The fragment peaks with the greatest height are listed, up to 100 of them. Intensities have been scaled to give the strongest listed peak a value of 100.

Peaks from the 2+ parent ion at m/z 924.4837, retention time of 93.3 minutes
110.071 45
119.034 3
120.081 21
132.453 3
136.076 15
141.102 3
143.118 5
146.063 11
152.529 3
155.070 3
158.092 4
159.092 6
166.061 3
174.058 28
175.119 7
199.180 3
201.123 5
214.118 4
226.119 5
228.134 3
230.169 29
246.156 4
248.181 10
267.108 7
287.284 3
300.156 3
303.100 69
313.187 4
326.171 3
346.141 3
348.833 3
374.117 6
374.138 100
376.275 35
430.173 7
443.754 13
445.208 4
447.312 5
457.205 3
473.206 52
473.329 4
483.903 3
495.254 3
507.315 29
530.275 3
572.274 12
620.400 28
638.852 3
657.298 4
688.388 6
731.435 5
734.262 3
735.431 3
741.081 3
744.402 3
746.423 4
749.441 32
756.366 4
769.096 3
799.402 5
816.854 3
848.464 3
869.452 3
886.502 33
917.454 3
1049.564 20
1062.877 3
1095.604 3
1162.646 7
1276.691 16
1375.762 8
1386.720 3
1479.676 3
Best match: [+42.0106]-MEAVVNLYHELMK[+229.1629]
ID confidence: 99%
Modified residues: acetylation on the N-terminus and a TMT 6/10/11-plex tag on K13
Theoretical neutral mass: 1846.9524 Da
Precursor mass error: +0.2 ppm
Intensity explained: 77%
Backbone bonds with an ion: 12 of 12
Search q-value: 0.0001
Protein: Very long chain fatty acid elongase 1 (Elovl1, Q9JLJ5)
Location: 1-13
Measured neutral mass: 1846.953 Da
Fragment annotation: [(376.275, "y1"), (507.315, "y2"), (620.400, "y3"), (749.441, "y4"), (886.502, "y5"), (1049.564, "y6"), (1162.646, "y7"), (1276.691, "y8"), (638.852, "y8^2"), (1375.762, "y9"), (688.388, "y9^2"), (174.058, "b1"), (303.100, "b2"), (374.138, "b3"), (473.206, "b4"), (572.274, "b5"), (799.402, "b7"), (731.435, "y4-18"), (146.063, "a1"), (346.141, "a3"), (445.208, "a4"), (214.118, "int. VN"), (228.134, "int. NL"), (267.108, "int. HE"), (300.156, "int. EAV"), (313.187, "int. VVN"), (430.173, "int. YHE"), (110.071, "H immonium"), (136.076, "Y immonium"), (230.169, "whole tag")]

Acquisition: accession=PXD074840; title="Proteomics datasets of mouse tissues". The origin of the sample is Mus musculus. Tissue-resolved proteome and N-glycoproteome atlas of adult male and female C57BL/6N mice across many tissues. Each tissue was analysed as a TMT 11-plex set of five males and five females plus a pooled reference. Sample details: strain: C57BL/6N; sex: male and female mixed in TMT set. Protein digestion was performed with trypsin. Spectra from Orbitrap Exploris 240, fragmentation method HCD.